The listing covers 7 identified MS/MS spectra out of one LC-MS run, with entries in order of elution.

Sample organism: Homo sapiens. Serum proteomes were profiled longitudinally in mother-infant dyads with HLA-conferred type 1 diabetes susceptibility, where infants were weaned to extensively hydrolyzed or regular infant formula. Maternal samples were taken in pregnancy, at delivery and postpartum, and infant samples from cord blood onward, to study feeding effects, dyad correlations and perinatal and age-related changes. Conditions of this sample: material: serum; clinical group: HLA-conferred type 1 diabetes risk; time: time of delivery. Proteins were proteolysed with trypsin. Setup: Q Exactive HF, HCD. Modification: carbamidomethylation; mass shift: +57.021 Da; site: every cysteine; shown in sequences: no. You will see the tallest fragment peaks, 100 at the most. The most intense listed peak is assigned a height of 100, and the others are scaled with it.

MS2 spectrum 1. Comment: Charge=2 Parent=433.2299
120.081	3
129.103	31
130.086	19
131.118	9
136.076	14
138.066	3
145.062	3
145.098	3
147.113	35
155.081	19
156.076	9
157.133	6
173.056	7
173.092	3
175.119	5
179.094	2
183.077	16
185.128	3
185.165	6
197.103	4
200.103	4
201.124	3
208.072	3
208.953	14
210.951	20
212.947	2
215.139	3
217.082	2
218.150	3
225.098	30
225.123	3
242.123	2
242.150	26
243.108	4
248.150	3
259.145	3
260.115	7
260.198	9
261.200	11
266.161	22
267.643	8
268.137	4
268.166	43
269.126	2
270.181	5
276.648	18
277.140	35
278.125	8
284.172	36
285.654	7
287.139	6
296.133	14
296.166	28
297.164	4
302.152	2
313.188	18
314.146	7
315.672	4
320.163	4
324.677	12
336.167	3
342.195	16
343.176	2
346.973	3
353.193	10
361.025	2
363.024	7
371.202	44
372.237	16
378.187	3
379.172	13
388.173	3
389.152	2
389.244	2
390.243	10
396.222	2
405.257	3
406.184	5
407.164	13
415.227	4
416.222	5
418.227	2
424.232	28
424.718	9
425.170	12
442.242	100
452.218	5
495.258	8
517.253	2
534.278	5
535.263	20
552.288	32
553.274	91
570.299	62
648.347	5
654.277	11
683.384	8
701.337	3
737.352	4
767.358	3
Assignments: 147.113: y1 +K, 284.172: y2 +H, 371.202: y3 +S, 442.242: y4 +A, 570.299: y5 +Q, 285.654: y5++, 683.384: y6 +I, 342.195: y6++, 183.077: b2 +[Gln->pyro-Glu]-QA, 495.258: b5 +IQA, 129.103: y1-H2O, 130.086: y1-NH3, 266.161: y2-H2O, 353.193: y3-H2O, 424.232: y4-H2O, 552.288: y5-H2O, 553.274: y5-NH3, 276.648: y5-H2O++, 277.140: y5-NH3++, 701.337: b7-H2O, 155.081: a2, 268.166: a3, 424.718: precursor-NH3++, 157.133: int AI-CO, 185.128: int AI, 197.103: int SH-CO, 200.103: int QA, 225.098: int SH, 242.150: int IQ, 278.125: int ASH-H2O, 296.133: int ASH, 313.188: int AIQ
Candidate: [Gln->pyro-Glu]-QAIQASHK 99%
Mods: cyclisation to pyroglutamate on the N-terminus
Taxon: Homo sapiens

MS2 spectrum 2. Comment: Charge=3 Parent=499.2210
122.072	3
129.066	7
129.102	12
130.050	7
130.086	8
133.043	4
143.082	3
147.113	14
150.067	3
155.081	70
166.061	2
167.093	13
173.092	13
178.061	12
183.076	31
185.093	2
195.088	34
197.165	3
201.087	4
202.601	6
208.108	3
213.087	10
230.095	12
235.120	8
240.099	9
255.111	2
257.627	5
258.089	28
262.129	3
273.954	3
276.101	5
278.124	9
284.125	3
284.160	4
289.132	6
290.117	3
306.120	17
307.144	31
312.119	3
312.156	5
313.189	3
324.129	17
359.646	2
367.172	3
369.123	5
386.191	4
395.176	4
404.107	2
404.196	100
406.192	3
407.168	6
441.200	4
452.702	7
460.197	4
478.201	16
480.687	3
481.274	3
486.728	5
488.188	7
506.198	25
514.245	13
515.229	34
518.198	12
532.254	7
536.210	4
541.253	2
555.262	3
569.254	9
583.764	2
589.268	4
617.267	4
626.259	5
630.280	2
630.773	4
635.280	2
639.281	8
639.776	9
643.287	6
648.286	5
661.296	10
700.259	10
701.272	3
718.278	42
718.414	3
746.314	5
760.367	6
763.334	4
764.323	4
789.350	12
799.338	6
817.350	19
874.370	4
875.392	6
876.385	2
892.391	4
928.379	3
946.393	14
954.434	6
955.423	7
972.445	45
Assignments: 147.113: y1 +K, 307.144: y2 +C, 404.196: y3 +P, 202.601: y3++, 532.254: y4 +Q, 661.296: y5 +E, 760.367: y6 +V, 875.392: y7 +D, 972.445: y8 +P, 486.728: y8++, 583.764: y10++ +GH, 648.286: y11++ +E, 201.087: b2 +EA, 129.102: y1-H2O, 130.086: y1-NH3, 289.132: y2-H2O, 290.117: y2-NH3, 514.245: y4-H2O, 515.229: y4-NH3, 643.287: y5-H2O, 954.434: y8-H2O, 955.423: y8-NH3, 639.281: y11-H2O++, 639.776: y11-NH3++, 183.076: b2-H2O, 312.119: b3-H2O, 506.198: b5-H2O, 718.278: b7-H2O, 359.646: b7-H2O++, 817.350: b8-H2O, 946.393: b9-H2O, 173.092: a2, 167.093: int GH-CO, 185.093: int PD-CO, 195.088: int GH, 213.087: int PD, 230.095: int PC-CO, 235.120: int HP, 258.089: int PC, 306.120: int EGH-H2O, 312.156: int PDV, 324.129: int EGH, 407.168: int GHPD, 441.200: int PDVE, 569.254: int PDVEQ, 133.043: imm(C(cam))
Candidate: EAEGHPDVEQPCK 99%
Mods: only the fixed ones
Taxon: Homo sapiens

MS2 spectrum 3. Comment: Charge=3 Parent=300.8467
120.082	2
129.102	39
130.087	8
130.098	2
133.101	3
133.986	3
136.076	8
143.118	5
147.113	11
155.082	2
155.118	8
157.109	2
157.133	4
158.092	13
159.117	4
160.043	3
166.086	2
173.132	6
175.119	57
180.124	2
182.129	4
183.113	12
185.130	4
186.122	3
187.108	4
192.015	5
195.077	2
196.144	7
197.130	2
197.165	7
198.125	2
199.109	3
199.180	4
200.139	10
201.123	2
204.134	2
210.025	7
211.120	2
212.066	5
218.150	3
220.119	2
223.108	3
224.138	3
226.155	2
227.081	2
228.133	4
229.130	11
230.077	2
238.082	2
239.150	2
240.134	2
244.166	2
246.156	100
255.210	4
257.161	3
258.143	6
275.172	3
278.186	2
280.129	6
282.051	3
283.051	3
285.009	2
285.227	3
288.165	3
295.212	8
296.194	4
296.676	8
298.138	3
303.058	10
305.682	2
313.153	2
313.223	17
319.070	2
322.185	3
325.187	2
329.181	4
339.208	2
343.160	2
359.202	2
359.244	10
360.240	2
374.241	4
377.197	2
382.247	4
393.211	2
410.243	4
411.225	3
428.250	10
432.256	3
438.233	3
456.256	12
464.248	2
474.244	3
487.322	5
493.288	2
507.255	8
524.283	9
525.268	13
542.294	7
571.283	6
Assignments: 175.119: y1 +R, 246.156: y2 +A, 359.244: y3 +L, 180.124: y3++, 200.139: b2 +KA, 313.223: b3 +L, 428.250: b4 +D, 542.294: b5 +N, 157.109: y1-H2O, 158.092: y1-NH3, 229.130: y2-NH3, 456.256: y4-NH3, 571.283: y5-NH3, 182.129: b2-H2O, 183.113: b2-NH3, 295.212: b3-H2O, 296.194: b3-NH3, 410.243: b4-H2O, 411.225: b4-NH3, 524.283: b5-H2O, 525.268: b5-NH3, 285.227: a3, 157.133: int AL-CO, 185.130: int AL, 228.133: int NL, 230.077: int DN, 343.160: int LDN
Candidate: KALDNLAR 99%
Mods: none
Taxon: Homo sapiens

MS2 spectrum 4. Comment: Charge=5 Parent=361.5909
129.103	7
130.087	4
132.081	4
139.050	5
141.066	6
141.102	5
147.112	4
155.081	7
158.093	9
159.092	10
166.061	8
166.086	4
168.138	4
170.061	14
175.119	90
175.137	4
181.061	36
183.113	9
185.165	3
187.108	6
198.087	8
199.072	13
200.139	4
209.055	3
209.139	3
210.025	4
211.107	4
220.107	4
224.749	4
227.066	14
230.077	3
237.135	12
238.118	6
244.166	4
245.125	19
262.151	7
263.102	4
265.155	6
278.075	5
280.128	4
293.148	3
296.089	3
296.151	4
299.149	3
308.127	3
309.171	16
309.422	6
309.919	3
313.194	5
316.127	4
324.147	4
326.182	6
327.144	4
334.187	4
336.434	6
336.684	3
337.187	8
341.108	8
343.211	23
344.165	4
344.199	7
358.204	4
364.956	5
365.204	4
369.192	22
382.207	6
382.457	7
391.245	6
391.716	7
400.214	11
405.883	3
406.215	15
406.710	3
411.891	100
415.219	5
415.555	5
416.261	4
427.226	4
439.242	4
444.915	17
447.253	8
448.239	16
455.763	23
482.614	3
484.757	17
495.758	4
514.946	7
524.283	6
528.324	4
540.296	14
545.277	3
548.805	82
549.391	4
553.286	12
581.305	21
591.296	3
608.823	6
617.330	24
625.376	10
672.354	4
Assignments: 147.112: y1 +K, 244.166: y2 +P, 528.324: y4 +QR, 625.376: y5 +P, 313.194: y5++, 391.245: y6++ +R, 455.763: y7++ +E, 548.805: y8++ +W, 617.330: y9++ +H, 411.891: y9+++, 444.915: y10+++ +V, 482.614: y11+++ +L, 553.286: b13+++, 129.103: y1-H2O, 130.087: y1-NH3, 447.253: y7-NH3++, 540.296: y8-NH3++, 608.823: y9-NH3++, 227.066: b2-H2O, 341.108: b3-H2O, 159.092: imm(W)
Candidate: EDNLVHWERPQRPK 99%
Mods: none
Taxon: Homo sapiens

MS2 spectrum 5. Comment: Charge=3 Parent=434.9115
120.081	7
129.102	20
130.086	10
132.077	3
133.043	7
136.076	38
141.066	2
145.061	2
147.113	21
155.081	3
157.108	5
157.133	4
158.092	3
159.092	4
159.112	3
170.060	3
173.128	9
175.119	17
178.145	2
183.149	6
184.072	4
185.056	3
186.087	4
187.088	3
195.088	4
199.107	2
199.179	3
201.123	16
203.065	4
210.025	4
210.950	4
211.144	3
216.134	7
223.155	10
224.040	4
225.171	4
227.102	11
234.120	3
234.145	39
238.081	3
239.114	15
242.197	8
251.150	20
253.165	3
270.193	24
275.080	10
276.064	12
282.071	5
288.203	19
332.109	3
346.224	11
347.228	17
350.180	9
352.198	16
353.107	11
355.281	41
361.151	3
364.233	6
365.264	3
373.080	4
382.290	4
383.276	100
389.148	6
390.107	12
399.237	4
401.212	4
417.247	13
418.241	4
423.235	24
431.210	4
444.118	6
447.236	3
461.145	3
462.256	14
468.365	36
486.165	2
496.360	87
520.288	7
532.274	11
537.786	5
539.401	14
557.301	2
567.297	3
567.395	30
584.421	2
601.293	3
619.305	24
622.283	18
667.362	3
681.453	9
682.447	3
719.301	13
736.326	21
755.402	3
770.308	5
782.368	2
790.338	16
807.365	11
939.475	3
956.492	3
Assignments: 147.113: y1 +K, 234.145: y2 +S, 347.228: y3 +I, 462.256: y4 +D, 622.283: y5 +C, 736.326: y6 +N, 807.365: y7 +A, 270.193: b2 +RL, 383.276: b3 +I, 496.360: b4 +L, 567.395: b5 +A, 956.492: b8 +NCD, 129.102: y1-H2O, 130.086: y1-NH3, 216.134: y2-H2O, 719.301: y6-NH3, 790.338: y7-NH3, 253.165: b2-NH3, 365.264: b3-H2O, 939.475: b8-NH3, 242.197: a2, 355.281: a3, 468.365: a4, 539.401: a5, 158.092: int AN-CO, 173.128: int IS-CO, 186.087: int AN, 201.123: int IS, 275.080: int NC, 276.064: int CD, 389.148: int CDI, 390.107: int NCD, 461.145: int ANCD, 133.043: imm(C(cam))
Candidate: RLILANCDISK 99%
Mods: only the fixed ones
Taxon: Homo sapiens
Likely interfering peptide: THLAPYSDELR, charge 3, m/z 434.55; its peaks: 175.119: y1, 239.114: b2, 288.203: y2, 352.198: b3, 417.247: y3, 423.235: b4, 520.288: b5, 532.274: y4, 619.305: y5, 782.368: y6

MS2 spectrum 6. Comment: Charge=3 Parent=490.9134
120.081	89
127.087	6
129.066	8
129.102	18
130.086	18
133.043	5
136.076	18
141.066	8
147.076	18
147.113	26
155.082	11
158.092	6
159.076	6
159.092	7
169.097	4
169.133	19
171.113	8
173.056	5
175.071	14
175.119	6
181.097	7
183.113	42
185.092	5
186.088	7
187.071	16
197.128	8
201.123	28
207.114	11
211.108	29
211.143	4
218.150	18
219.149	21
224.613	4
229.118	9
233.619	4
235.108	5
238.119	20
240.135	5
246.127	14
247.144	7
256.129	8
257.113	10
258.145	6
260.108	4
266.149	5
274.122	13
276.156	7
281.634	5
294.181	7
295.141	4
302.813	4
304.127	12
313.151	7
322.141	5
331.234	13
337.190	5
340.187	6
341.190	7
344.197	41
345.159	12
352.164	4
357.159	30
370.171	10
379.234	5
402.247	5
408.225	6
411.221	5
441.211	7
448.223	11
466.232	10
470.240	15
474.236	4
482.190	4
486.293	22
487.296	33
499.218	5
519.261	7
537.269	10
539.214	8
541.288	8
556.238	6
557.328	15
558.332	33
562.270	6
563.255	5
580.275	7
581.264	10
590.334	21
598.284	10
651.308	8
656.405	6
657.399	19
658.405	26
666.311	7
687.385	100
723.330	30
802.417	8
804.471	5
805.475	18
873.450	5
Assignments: 147.113: y1 +K, 218.150: y2 +A, 331.234: y3 +L, 590.334: y5 +VC, 687.385: y6 +P, 344.197: y6++, 802.417: y7 +D, 873.450: y8 +A, 229.118: b2 +EV, 598.284: b6, 129.102: y1-H2O, 130.086: y1-NH3, 474.236: y4-NH3, 211.108: b2-H2O, 466.232: b5-H2O, 580.275: b6-H2O, 651.308: b7-H2O, 201.123: a2, 258.145: a3, 238.119: int GPT-H2O, 256.129: int GPT, 295.141: int PTN-H2O, 313.151: int PTN, 345.159: int CLA, 357.159: int PVC, 370.171: int GPTN, 470.240: int PVCL, 499.218: int PTNAD, 133.043: imm(C(cam))
Candidate: EVGPTNADPVCLAK 99%
Mods: only the fixed ones
Taxon: Homo sapiens

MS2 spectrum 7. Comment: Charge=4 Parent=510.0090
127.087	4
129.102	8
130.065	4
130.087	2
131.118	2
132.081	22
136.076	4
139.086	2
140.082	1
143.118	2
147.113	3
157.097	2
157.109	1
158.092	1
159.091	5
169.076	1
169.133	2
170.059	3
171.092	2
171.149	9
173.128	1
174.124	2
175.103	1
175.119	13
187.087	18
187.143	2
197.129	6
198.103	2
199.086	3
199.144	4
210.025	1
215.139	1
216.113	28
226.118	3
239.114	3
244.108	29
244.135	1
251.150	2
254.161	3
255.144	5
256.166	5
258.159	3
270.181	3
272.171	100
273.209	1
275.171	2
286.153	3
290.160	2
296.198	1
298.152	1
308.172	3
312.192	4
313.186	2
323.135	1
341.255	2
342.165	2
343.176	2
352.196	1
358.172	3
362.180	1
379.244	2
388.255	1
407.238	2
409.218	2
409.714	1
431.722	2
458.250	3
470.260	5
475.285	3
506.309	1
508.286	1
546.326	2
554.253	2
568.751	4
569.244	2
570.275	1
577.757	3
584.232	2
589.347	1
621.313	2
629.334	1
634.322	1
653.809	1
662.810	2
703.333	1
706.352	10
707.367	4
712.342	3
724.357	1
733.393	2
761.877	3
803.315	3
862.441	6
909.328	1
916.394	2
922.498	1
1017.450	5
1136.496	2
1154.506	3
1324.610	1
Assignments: 175.119: y1 +R, 272.171: y2 +P, 629.334: y5 +NKD, 244.108: b2 +GW, 343.176: b3 +V, 157.109: y1-H2O, 158.092: y1-NH3, 254.161: y2-H2O, 255.144: y2-NH3, 216.113: a2, 129.102: int VG-CO, 157.097: int VG, 171.149: int VV-CO, 187.143: int TI-CO, 197.129: int TI-H2O, 199.144: int VV, 215.139: int TI, 239.114: int HT, 251.150: int IH, 256.166: int VVG, 258.159: int WV-CO, 270.181: int VGI, 286.153: int WV, 308.172: int GIH, 352.196: int IHT, 358.172: int DNK, 407.238: int VGIH, 409.218: int GIHT, 159.091: imm(W)
Candidate: GWVVGIHTISDQDNKDPR 90%
Mods: none
Taxon: Homo sapiens